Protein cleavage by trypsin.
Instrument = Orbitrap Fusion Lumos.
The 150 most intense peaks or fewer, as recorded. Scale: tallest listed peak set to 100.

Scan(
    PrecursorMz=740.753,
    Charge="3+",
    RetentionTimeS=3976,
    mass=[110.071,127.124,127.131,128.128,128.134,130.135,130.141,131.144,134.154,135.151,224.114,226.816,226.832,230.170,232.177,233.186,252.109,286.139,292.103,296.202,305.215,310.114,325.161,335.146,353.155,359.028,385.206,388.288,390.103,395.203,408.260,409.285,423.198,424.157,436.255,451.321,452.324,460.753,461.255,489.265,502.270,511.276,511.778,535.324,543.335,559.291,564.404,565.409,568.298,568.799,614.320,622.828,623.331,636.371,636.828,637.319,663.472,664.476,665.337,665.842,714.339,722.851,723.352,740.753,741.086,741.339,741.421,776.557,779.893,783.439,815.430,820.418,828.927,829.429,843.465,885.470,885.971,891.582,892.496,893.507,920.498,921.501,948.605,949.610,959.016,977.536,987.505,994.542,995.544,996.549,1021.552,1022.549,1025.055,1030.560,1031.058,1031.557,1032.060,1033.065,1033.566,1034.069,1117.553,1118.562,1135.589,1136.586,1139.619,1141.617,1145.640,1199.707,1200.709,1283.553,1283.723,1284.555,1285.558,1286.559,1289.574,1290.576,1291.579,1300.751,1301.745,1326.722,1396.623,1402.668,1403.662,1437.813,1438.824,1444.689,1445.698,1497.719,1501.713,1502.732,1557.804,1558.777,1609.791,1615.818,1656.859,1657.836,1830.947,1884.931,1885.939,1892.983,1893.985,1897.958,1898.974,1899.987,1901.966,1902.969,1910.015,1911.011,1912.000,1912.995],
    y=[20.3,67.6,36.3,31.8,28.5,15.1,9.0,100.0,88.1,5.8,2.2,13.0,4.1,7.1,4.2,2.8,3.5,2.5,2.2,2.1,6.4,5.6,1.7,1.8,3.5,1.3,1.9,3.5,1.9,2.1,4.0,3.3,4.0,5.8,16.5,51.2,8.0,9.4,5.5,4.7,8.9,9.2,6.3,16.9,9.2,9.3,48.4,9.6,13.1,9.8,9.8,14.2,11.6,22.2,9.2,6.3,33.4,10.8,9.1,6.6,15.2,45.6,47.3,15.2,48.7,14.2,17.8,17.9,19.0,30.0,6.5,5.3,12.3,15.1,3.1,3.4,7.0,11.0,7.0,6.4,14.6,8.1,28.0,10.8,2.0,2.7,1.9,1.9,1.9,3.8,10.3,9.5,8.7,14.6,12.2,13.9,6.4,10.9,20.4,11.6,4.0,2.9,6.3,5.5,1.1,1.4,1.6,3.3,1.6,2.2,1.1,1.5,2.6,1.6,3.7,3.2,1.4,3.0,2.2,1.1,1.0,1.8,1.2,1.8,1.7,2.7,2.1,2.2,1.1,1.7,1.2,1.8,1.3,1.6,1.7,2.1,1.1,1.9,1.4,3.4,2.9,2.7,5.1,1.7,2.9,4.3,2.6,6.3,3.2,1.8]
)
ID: [TMTpro]-MVTFHTNHGDIVIK[TMTpro] (confidence 99%)
Mods: a TMTpro tag on the N-terminus and a TMTpro tag on K14 | Chemical formula: C88[13C]14H164N22[15N]4O26S | Share of listed intensity explained: 73% | Bond coverage: 13 of 13 | Order not fixed by the main ion series: none
Explained peaks: 131.14 reporter ion | 134.15 reporter ion | 127.12 reporter ion | 451.32 y1 | 564.40 y2 | 723.35 b10^2 M+1 | 722.85 b10^2 | 127.13 reporter ion | 663.47 y3 | 128.13 reporter ion | 783.44 b4 | 128.13 reporter ion | 948.61 y6 | 636.37 b3 | 110.07 H immonium | 776.56 y4 | 535.32 b2 | 436.26 b1 | 740.75 p^3 | 714.34 b10-NH3^2 | 829.43 b12^2 M+1 | 130.14 reporter ion | 920.50 b5 | 568.30 b7^2 | 828.93 b12^2 | 891.58 y5 | 949.61 y6 M+1 | 664.48 y3 M+1 | 1021.55 b6 | 568.80 b7^2 M+1 | 565.41 y2 M+1 | 1022.55 b6 M+1 | 460.75 b5^2 | 559.29 b7-H2O^2 | 543.34 y7^2 | 511.28 b6^2 | 636.83 b8^2 | 665.34 b9^2 | 130.14 reporter ion | 502.27 b6-H2O^2 | 921.50 b5 M+1 | 452.32 y1 M+1 | 885.97 b13^2 M+1 | 665.84 b9^2 M+1 | 305.22 intact tag | 511.78 b6^2 M+1 | 1135.59 b7 | 424.16 int NHGD | 135.15 reporter ion | 310.11 int HGD | 461.26 b5^2 M+1 | 1136.59 b7 M+1 | 820.42 b12-NH3^2 | 423.20 int HGDI | 408.26 a1 | 353.16 int HTN | 252.11 int NH | 885.47 b13^2 | 1199.71 y8 | 843.47 y12^2 | 1300.75 y9 | 1444.69 b10 | 286.14 int GDI | 1301.75 y9 M+1 | 224.11 int NH-CO | 1445.70 b10 M+1 | 385.21 int GDIV | 1437.81 y10 | 335.15 int HTN-H2O | 1438.82 y10 M+1 | 1656.86 b12 | 1200.71 y8 M+1 | 1283.72 y9-NH3